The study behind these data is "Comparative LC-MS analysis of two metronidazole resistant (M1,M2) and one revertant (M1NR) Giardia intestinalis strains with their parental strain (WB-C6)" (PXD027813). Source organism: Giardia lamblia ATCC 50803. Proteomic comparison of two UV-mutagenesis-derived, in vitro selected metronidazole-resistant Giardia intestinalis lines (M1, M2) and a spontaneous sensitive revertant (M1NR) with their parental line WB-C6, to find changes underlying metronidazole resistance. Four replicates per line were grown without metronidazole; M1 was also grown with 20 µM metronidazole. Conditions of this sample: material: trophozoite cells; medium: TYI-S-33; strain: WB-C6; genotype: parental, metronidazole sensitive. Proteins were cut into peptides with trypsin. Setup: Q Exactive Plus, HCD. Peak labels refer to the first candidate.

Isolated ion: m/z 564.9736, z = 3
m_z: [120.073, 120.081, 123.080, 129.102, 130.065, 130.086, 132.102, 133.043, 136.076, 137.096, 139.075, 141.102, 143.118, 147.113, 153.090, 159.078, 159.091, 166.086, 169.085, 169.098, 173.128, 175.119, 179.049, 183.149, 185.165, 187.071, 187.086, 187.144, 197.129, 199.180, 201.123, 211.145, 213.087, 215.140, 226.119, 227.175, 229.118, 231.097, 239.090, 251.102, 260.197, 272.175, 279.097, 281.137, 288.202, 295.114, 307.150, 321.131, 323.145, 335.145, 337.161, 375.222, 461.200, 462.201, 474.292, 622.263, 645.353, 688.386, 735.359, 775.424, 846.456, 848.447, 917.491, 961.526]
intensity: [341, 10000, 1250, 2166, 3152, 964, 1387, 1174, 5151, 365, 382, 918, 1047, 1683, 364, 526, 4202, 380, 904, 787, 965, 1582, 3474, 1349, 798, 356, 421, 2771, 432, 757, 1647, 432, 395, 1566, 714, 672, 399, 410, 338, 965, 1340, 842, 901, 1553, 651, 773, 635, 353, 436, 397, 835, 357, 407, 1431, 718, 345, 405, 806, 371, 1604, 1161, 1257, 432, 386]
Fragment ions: 147.113 is y1 +K, 260.197 is y2 +L, 375.222 is y3 +D, 474.292 is y4 +V, 688.386 is y6 +DV, 775.424 is y7 +S, 846.456 is y8 +A, 917.491 is y9 +A, 215.140 is b2 +LT, 129.102 is y1-H2O, 130.086 is y1-NH3, 197.129 is b2-H2O, 187.144 is a2, 120.081 is imm. F
Match: LTELATFAASDVVDLK
P(correct): 99%
Modified residues: none | Calculated mass: 1691.8982 Da | Cleavages seen: 9 of 15 | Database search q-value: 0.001 | From protein: Uncharacterized protein (GL50803_0010882, A8BPD9) | Protein's organism: Giardia intestinalis | Measured neutral mass: 1691.899 Da